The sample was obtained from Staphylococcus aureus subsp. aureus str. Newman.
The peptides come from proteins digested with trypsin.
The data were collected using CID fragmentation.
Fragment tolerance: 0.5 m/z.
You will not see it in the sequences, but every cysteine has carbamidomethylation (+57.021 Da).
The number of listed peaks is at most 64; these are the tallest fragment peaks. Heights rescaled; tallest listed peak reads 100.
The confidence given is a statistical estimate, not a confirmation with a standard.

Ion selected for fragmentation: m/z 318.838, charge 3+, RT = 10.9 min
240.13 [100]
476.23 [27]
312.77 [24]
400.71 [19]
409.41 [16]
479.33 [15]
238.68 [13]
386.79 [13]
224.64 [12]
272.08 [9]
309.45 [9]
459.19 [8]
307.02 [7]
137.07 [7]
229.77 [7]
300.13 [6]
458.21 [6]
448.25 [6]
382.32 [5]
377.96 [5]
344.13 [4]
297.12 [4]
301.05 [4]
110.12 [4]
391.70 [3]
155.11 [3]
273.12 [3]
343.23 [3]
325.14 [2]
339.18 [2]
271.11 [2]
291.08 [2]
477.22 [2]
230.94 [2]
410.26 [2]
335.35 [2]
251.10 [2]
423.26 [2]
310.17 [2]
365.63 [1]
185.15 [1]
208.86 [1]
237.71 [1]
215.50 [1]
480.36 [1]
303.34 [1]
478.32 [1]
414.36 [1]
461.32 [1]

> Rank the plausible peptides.
HSNHPGGIK[Label:13C(6)15N(2)]
P(correct): 0.99

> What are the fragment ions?
y1 155.11
b4^2 238.68
y5^2 240.13
y3 325.14
b3 339.18
b7^2 344.13
y4 382.32
y8^2 409.41
b4 476.23
b4+i 477.22
y5 479.33
y5+i 480.36

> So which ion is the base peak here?
m/z 240.13 is identified as y5^2, representing the last 5 residues (PGGIK), charge 2+.